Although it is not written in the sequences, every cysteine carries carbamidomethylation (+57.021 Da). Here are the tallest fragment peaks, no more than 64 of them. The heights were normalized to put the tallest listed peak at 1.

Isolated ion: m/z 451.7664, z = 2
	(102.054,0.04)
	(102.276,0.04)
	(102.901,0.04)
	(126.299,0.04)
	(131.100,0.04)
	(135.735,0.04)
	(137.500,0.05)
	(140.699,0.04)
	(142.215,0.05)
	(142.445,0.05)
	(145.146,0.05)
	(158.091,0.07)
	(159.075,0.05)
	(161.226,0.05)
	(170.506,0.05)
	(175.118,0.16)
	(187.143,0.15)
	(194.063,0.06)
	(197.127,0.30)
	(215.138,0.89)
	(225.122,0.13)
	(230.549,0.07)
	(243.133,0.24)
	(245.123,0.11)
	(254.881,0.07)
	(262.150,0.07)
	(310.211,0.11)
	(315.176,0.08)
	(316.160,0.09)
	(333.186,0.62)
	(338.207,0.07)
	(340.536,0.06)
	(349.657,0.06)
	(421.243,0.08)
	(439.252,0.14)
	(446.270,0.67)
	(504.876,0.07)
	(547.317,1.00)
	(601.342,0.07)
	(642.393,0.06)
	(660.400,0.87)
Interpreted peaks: y5 = 547.32, a2 = 215.14, y6 = 660.40, y4 = 446.27, y3 = 333.19, b2 = 243.13, y1 = 175.12, b4-H2O = 439.25, b2-H2O = 225.12, y2-NH3 = 245.12, y3-NH3 = 316.16, y3-H2O = 315.18, y2 = 262.15, y1-NH3 = 158.09, b3-H2O = 338.21, y6-H2O = 642.39, internal AS = 159.08, a1 = 102.05
Rank 1: ELLTLASR
Posterior probability: 0.99
Not ruled out: -
Mods: none
Monoisotopic mass: 901.5233 Da
Precursor mass error: -5.6 ppm
Cleavages seen: 6 of 7
Measured neutral mass: 901.518 Da
Cleavage: one end was not made by the enzyme

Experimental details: Digestion enzyme: trypsin. Setup: Orbitrap Fusion Lumos, HCD.